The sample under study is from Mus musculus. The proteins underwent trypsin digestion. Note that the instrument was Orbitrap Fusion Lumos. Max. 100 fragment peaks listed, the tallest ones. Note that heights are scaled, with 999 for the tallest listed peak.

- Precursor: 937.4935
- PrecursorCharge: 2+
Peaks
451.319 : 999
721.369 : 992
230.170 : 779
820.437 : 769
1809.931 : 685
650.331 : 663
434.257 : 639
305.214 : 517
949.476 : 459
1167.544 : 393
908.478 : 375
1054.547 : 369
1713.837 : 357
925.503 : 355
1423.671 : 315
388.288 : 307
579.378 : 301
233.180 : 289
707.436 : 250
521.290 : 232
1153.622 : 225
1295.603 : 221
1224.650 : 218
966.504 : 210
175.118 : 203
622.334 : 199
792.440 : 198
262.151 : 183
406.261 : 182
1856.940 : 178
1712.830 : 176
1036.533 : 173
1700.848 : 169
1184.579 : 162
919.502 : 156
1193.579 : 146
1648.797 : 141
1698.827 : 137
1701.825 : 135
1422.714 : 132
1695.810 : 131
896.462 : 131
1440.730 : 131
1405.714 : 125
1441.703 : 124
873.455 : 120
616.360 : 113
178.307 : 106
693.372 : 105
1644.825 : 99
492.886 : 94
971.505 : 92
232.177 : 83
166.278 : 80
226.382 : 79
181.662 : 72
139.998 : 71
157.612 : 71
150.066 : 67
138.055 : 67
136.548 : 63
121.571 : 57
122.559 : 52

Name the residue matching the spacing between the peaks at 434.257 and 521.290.
Taking the difference yields 87.033, in agreement with serine (S), residue mass 87.032.

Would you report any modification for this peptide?
Reportable modification: yes; a TMTpro tag on the N-terminus, dioxidation on W7 and a TMTpro tag on K10.

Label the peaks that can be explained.
451.32 (y(1)) | 579.38 (y(2)) | 707.44 (y(3)) | 925.50 (y(4)) | 1054.55 (y(5)) | 1153.62 (y(6)) | 1224.65 (y(7)) | 1440.73 (y(9)) | 434.26 (b(1)) | 521.29 (b(2)) | 650.33 (b(3)) | 721.37 (b(4)) | 820.44 (b(5)) | 949.48 (b(6)) | 1167.54 (b(7)) | 1295.60 (b(8)) | 1423.67 (b(9)) | 908.48 (y(4)-17) | 1036.53 (y(5)-18) | 1422.71 (y(9)-18) | 406.26 (a(1)) | 622.33 (a(3)) | 693.37 (a(4)) | 792.44 (a(5)) | 305.21 (cleaved tag)

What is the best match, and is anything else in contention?
[TMTpro]-ESEAVEW[Dioxidation]QQK[TMTpro]
Assignment confidence: probable, 90%

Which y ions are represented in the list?
y1, y2, y3, y4, y5, y6, y7 and y9.

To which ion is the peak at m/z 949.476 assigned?
Peak m/z 949.476 -> b(6): the first 6 residues (ESEAVE), charge 1+.

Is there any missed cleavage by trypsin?
Count: 0.